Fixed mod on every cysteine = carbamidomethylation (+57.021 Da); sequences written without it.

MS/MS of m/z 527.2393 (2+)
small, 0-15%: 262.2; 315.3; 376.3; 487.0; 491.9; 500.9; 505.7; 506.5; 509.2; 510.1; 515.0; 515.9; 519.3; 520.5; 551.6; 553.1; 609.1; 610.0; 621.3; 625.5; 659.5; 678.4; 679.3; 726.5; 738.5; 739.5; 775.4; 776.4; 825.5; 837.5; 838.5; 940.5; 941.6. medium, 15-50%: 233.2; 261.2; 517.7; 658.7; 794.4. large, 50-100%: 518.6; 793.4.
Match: LFDGTDEEK
Match probability: 99%
Modifications: none
Elemental formula: C45H68N10O19
Theoretical neutral mass: 1052.4662 Da
Precursor error: -2.1 ppm
Intensity explained: 57%
Backbone bonds with an ion: 3 of 8
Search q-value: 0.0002
Neutral mass: 1052.464 Da
Order not shown by the fragments: G4-K9
Marked peaks: 233.2 (a2), 261.2 (b2), 376.3 (b3), 518.6 (p-H2O²⁺), 678.4 (y6), 679.3 (y6 iso1), 775.4 (y7-H2O), 776.4 (y7-NH3), 793.4 (y7), 794.4 (y7 iso1), 940.5 (y8), 941.6 (y8 iso1)

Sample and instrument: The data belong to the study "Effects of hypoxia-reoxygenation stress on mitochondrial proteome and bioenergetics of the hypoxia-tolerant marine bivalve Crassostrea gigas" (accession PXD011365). This one is from Magallana gigas. The sample: material: gill mitochondria; extract: phosphoprotein-enriched mitochondrial proteins. The digestion used trypsin. Fragment tolerance: 0.5 m/z.